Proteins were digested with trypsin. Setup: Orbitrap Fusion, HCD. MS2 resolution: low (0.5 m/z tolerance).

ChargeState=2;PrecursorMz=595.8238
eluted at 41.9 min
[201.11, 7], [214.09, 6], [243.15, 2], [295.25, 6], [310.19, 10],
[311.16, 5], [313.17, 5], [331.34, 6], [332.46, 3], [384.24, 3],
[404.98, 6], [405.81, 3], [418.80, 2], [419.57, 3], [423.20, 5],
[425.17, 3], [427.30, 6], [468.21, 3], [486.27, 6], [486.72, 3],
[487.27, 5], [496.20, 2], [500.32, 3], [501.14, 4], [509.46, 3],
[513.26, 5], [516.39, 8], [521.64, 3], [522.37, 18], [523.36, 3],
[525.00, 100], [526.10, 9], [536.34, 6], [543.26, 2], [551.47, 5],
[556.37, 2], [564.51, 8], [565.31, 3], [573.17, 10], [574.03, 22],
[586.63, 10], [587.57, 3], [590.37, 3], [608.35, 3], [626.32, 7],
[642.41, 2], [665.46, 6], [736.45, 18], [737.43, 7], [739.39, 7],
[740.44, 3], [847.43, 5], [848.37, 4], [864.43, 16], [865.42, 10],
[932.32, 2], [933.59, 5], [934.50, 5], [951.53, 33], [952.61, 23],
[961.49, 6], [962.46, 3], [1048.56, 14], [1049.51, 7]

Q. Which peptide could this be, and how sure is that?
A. AAPSQAELLYK
Estimated probability: 0.99

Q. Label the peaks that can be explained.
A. 310.19 -> y2 | 423.20 -> y3 | 536.34 -> y4 | 665.46 -> y5 | 736.45 -> y6 | 951.53 -> y8 | 1048.56 -> y9 | 525.00 -> y9 2+ | 847.43 -> y7-NH3 | 933.59 -> y8-H2O | 934.50 -> y8-NH3 | 864.43 -> y7 or b9-NH3 | 586.63 -> precursor-H2O 2+ | 737.43 -> y6 M+1 | 952.61 -> y8 M+1 | 1049.51 -> y9 M+1